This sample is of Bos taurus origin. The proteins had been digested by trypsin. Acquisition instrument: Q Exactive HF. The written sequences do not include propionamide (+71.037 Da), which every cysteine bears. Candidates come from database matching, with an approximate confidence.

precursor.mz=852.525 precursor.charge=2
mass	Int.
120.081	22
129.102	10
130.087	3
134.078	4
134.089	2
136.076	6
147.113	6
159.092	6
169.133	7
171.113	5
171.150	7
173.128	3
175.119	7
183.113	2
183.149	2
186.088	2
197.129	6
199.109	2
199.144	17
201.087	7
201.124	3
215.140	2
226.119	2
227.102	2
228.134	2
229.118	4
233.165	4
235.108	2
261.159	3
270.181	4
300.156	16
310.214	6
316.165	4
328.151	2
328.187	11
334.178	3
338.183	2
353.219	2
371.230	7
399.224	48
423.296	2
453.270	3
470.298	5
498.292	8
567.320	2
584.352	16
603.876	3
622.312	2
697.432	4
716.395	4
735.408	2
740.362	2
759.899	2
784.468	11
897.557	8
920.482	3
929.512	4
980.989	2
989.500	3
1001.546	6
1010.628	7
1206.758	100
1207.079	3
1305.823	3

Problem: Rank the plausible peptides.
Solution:
1) VVEAVPVLLSIPGLAAR	0.99

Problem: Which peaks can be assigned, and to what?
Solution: 169.133 internal VP-CO, 171.113 internal AV, 171.150 a2, 173.128 internal LS-CO, 175.119 y1, 183.113 internal LS-H2O, 197.129 internal VP, 199.144 b2, 201.087 internal EA, 201.124 internal LS, 229.118 internal VE, 300.156 internal VEA, 310.214 internal PVL, 328.187 b3, 371.230 a4, 399.224 b4, 423.296 internal PVLL, 470.298 a5, 498.292 b5, 567.320 y6-NH3, 584.352 y6, 697.432 y7, 784.468 y8, 897.557 y9, 1010.628 y10, 1206.758 y12, 1305.823 y13

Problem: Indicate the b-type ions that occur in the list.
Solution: b2, b3, b4 and b5.